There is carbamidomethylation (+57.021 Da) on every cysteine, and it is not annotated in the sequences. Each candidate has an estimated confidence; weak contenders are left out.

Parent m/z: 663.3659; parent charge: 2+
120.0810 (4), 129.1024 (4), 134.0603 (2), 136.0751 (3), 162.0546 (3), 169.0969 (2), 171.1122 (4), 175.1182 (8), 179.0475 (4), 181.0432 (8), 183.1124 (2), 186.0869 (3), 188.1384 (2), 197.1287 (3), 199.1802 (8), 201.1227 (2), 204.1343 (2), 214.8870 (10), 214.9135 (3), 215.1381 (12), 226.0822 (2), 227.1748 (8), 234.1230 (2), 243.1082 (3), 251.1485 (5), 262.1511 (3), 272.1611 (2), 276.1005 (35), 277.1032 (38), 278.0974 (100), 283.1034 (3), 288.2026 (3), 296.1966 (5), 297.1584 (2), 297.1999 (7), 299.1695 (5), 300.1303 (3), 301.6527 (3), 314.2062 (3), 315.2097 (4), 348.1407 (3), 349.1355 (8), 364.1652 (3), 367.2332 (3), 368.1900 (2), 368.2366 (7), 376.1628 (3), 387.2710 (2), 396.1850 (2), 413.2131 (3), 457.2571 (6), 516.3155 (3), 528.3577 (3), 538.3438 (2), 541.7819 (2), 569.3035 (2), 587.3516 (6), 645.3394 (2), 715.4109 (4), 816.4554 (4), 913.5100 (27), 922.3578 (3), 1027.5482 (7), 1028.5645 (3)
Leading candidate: LGQNPTQAEVLR
ID confidence: 0.99
Modified residues: none; Calculated monoisotopic mass: 1324.7099 Da; Error: +5.5 ppm; Explained intensity: 19%; Protein: Myosin light chain 3 (Myl3, P09542); Residues: 92-103; Organism: Mus musculus; Measured neutral mass: 1324.717 Da; Specificity: one end was not made by the enzyme; Order not fixed by the main ion series: L1-G2
Explained peaks: y1 +R 175.12, y2 +L 288.20, y3 +V 387.27, y4 +E 516.32, y5 +A 587.35, y6 +Q 715.41, y7 +T 816.46, y8 +P 913.51, y8++ 457.26, y9 +N 1027.55, b2 +LG 171.11, b3 +Q 299.17, b4 +N 413.21, y10-H2O++ 569.30, b4-NH3 396.19

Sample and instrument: The sample was taken from Mus musculus. sEVs isolated by ultracentrifugation with an iodixanol cushion; urea lysis, reduction and alkylation, acetone precipitation, trypsin digestion, C18 desalting; label-free LC-MS/MS on a Q Exactive HF. The sample: material: prostate tissue small extracellular vesicles; extract: ultracentrifugation with iodixanol density cushion. Proteolysis: trypsin. Fragmentation by HCD; spectra measured on Q Exactive HF.